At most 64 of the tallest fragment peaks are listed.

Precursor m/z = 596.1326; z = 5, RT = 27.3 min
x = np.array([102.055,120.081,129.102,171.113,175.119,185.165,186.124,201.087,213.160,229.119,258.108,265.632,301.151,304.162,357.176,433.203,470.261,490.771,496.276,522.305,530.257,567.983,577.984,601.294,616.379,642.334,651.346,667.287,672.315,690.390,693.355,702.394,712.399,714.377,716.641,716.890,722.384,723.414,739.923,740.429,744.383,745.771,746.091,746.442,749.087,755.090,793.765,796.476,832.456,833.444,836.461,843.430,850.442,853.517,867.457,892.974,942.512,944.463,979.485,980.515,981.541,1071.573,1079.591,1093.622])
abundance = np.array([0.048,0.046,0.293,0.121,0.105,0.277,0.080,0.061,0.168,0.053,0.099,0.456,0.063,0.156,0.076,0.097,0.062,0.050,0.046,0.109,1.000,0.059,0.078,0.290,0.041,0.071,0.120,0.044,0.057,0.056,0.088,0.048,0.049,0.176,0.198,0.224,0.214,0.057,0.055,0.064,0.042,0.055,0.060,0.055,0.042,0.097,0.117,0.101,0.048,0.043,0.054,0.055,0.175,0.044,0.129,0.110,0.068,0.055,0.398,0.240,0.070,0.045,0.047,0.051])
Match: IGAEVKPGDILVGKITPKSETELAPEER [0.99]
PTMs: none
Formula: C131H222N34O44
Calculated mass: 2975.6179 Da
Precursor error: +2.9 ppm
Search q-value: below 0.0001
Protein match: DNA-directed RNA polymerase subunit beta (rpoB, B2UQY2)
Species: Akkermansia muciniphila
Neutral mass: 2975.627 Da
Residues whose order the peaks leave open: I1-G2, A3-V5, P7-D9, G13-T16, P17-E20, T21-E22
Ion assignments:
immonium E: 102.055
b2: 171.113
y1: 175.119
int LV-CO: 185.165
int GK: 186.124
int AE: 201.087
int LV: 213.160
int EV: 229.119
int GAE: 258.108
y4^2+: 265.632
y5^2+: 301.151
y2: 304.162
int GAEV: 357.176
y3: 433.203
b5: 470.261
b10^2+: 490.771
int PGDIL: 496.276
y4: 530.257
y5: 601.294
int PKSETE: 672.315
y12^2+: 693.355
y6: 714.377
b22^3+: 755.090
y22^3+: 793.765
b16^2+: 796.476
y23^3+: 836.461
b9: 867.457
y16^2+: 892.974
y17^2+: 942.512
y8: 944.463
b11: 1093.622

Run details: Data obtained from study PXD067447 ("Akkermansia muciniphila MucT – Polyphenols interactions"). The origin of the sample is Akkermansia muciniphila ATCC BAA-835. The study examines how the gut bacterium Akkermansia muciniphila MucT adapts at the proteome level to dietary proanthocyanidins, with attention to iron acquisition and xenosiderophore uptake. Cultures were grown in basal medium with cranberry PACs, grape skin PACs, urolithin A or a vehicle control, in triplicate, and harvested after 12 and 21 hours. The sample: strain: MucT (ATCC BAA-835); material: cells; medium: basal medium; treatment: vehicle control; time: 12 h. The digest was prepared with trypsin. Tandem mass spectra were obtained on Orbitrap Exploris 480 by means of HCD fragmentation.